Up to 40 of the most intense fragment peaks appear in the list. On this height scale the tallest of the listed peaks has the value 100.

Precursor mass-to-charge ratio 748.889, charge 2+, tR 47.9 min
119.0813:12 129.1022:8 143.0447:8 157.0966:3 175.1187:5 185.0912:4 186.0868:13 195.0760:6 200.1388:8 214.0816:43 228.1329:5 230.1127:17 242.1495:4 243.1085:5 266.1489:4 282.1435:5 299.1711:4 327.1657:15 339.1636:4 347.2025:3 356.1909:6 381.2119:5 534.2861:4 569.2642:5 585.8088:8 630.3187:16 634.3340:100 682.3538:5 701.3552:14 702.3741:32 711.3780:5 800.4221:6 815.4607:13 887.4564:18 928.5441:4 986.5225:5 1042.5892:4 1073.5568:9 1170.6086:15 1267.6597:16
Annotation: 175.1187 [y1 +R], 347.2025 [y3 +TA], 630.3187 [y6 +PGQ[Deamidated]], 701.3552 [y7 +A], 800.4221 [y8 +V], 887.4564 [y9 +S], 986.5225 [y10 +V], 1073.5568 [y11 +S], 1170.6086 [y12 +P], 585.8088 [y12^2+], 1267.6597 [y13 +P], 634.3340 [y13^2+], 230.1127 [b2 +TQ], 327.1657 [b3 +P], 299.1711 [a3], 157.0966 [internal-PS-CO], 185.0912 [internal-PS], 282.1435 [internal-PPS], 381.2119 [internal-PPSV]
Match: TQPPSVSVAPGQ[Deamidated]TAR (confidence 99%)
Modified residues: deamidation on Q12
Calculated monoisotopic mass: 1495.7631 Da
Matched intensity: 58%
Bond coverage: 10 of 14
Precursor neutral mass: 1495.763 Da
Residues whose order the peaks leave open: T1-Q2, P10-Q12, T13-A14

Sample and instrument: Species of origin: Homo sapiens. Experimental condition: run type: fraction series; material: post-mortem brain tissue; clinical group: dementia; fraction: ERLIC fraction 07. The method of fragmentation was HCD.